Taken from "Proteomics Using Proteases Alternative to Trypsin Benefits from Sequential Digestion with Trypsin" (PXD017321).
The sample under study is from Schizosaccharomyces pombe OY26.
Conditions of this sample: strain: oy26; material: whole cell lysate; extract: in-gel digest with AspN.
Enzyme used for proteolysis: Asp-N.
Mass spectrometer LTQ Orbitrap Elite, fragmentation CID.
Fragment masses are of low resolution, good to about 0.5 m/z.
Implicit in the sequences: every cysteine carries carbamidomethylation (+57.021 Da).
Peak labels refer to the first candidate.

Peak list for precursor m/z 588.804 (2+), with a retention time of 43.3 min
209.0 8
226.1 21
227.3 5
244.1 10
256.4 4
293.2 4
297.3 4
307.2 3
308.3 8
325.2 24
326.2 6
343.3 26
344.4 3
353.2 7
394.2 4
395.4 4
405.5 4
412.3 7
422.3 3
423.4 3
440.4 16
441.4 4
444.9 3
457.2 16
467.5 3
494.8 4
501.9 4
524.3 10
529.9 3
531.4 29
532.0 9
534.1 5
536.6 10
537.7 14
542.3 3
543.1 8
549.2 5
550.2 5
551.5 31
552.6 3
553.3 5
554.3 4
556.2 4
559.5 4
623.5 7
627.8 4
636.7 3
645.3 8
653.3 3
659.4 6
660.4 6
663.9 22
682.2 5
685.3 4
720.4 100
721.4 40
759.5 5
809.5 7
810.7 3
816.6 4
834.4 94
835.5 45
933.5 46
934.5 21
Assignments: b(2)-H2O at 226.1, b(2) at 244.1, b(3)-H2O at 325.2, b(3) at 343.3, b(4) at 457.2, y(4) at 524.3, y(9)++ at 531.4, b(9)++ at 551.5, b(5) at 554.3, b(6) at 653.3, y(6) at 720.4, y(6) 13C at 721.4, b(7) at 809.5, y(7) at 834.4, y(7) 13C at 835.5, y(8) at 933.5, y(8) 13C at 934.5
Peptide candidates:
1. DKVNPVRYEG | 99%
Matched intensity: 66% | Bonds covered: 8 of 9 | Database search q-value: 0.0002 | Organism: Schizosaccharomyces pombe | Measured neutral mass: 1175.593 Da